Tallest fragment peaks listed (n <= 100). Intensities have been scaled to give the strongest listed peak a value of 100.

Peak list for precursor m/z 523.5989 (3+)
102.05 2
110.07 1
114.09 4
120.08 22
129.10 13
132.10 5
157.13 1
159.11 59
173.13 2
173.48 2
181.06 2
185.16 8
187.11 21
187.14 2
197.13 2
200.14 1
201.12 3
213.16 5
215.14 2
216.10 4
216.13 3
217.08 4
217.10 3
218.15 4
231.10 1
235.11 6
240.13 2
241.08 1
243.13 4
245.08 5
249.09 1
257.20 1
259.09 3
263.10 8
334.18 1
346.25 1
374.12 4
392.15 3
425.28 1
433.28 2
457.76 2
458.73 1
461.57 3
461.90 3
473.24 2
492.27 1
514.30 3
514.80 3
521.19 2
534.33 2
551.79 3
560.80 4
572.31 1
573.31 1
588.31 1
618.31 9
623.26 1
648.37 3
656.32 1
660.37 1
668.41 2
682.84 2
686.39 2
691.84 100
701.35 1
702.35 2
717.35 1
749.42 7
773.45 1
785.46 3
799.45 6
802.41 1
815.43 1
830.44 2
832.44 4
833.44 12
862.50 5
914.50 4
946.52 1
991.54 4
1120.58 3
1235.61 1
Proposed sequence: SVFDEELTNTSKKA - 99%
PTMs: none; Share of listed intensity explained: 74%; Backbone bonds with an ion: 11 of 13; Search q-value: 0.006; Organism: Homo sapiens; Order not shown by the fragments: S1-V2, K13-A14
Labelled peaks: 691.84: y12^2; 159.11: a2; 120.08: Imm-F; 187.11: b2; 618.31: y11^2; 263.10: internal FD; 749.42: y7; 235.11: internal FD-CO; 245.08: internal DE; 862.50: y8; 560.80: y10^2; 216.10: internal TN; 217.08: internal DE-CO; 243.13: internal EL; 374.12: internal DEE; 991.54: y9; 218.15: y2; 461.90: y12^3 13C; 392.15: internal FDE; 648.37: y6; 461.57: y12^3; 216.13: internal SK; 1120.58: y10; 259.09: internal EE; 551.79: y10-H2O^2; 201.12: y2-NH3; 102.05: Imm-E; 682.84: y12-H2O^2; 521.19: internal FDEE; 433.28: y4; 197.13: internal LT-H2O; 534.33: y5; 215.14: internal LT; 187.14: internal LT-CO; 346.25: y3; 231.10: internal EE-CO; 241.08: internal EE-H2O; 200.14: y2-H2O; 1235.61: y11; 334.18: b3; 257.20: internal KK

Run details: Species of origin: Homo sapiens. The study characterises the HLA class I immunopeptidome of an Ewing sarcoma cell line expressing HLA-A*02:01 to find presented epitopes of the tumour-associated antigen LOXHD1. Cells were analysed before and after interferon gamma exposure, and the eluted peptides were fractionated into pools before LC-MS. Recorded for this sample: run type: fraction series; strain: SK-N-MC expressing HLA-A*02:01; material: cells; health: Ewing sarcoma; treatment: interferon gamma; dose: 100 IU/mL; time: 24 h; extract: HLA class I peptides (bb7.2 immunoprecipitation); fraction: 7. No protease was added before measurement. Mass spectrometer: Orbitrap Fusion. Fragmentation method: HCD.